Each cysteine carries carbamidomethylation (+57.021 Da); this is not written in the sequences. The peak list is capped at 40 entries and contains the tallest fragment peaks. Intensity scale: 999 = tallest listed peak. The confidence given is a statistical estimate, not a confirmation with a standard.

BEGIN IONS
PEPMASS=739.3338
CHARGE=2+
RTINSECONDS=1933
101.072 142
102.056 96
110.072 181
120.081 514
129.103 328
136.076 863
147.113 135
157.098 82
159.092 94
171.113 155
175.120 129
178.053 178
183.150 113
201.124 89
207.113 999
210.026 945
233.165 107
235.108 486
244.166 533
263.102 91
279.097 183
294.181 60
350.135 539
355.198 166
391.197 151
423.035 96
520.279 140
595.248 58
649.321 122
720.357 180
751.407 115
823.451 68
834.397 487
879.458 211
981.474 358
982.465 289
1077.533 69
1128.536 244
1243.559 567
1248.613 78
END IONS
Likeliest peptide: AYDFFNAEFEPK
ID confidence: 99%
Modifications: none
Chemical formula: C71H92N14O21
Calculated monoisotopic mass: 1476.6561 Da
Bonds covered: 9 of 11
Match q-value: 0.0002
Source protein: Uncharacterized protein (ACA1_038430, L8GLS2)
Residues: 270-281
Fragment ions:
102.056  immonium E
120.081  immonium F
129.103  y1-H2O+
136.076  immonium Y
147.113  y1+
207.113  a2+
235.108  b2+
244.166  y2+
263.102  internal DF
279.097  internal YD
350.135  b3+
355.198  y3-H2O+
520.279  y4+
649.321  y5+
720.357  y6+
834.397  y7+
981.474  y8+
1128.536  y9+
1243.559  y10+

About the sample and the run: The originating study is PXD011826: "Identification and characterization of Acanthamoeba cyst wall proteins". Organism: Acanthamoeba castellanii str. Neff. Sample conditions: strain: Neff; material: purified mature cyst walls. Protease used: trypsin.